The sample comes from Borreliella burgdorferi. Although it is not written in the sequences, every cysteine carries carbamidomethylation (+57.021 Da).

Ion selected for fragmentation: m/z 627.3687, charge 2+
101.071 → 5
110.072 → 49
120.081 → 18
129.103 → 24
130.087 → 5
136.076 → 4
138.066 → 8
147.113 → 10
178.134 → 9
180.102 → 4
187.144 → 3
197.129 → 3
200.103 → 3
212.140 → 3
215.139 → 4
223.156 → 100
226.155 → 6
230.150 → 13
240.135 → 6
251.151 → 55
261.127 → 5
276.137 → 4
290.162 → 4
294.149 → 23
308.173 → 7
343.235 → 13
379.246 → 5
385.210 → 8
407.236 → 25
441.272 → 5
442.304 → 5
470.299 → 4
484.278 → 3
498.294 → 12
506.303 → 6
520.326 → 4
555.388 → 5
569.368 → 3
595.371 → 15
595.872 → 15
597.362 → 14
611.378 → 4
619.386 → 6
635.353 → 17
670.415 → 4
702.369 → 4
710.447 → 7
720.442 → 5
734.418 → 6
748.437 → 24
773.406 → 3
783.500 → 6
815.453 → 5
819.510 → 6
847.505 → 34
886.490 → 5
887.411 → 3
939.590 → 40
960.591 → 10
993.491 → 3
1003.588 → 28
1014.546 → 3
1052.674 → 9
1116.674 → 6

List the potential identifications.
HIGVIDLVLM[Oxidation]K
Confidence: 99%

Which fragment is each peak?
immonium H at 110.07; y1-H2O at 129.10; y1-NH3 at 130.09; y1 at 147.11; a2 at 223.16; y2-CH4SO at 230.15; b2 at 251.15; int(LM[Oxidation]) at 261.13; y2-H2O at 276.14; b3-H2O at 290.16; y2 at 294.15; b3 at 308.17; y3-CH4SO at 343.24; int(GVID) at 385.21; int(VIDL) at 441.27; y4-CH4SO at 442.30; y4 at 506.30; b5 at 520.33; y5-CH4SO at 555.39; prec-CH4SO 2+ at 595.37; prec-CH4SO 2+ isotope at 595.87; y5 at 619.39; b6 at 635.35; y6-CH4SO at 670.42; a7 at 720.44; y6 at 734.42; b7 at 748.44; y7-CH4SO at 783.50; a8 at 819.51; b8 at 847.51; y9-CH4SO at 939.59; b9 at 960.59; y9 at 1003.59; y10-CH4SO at 1052.67; y10 at 1116.67

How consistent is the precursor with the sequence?
The calculated m/z equals 627.3679; accordingly, the error equals +1.2 ppm.

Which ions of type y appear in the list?
y1, y2, y4, y5, y6, y9 and y10.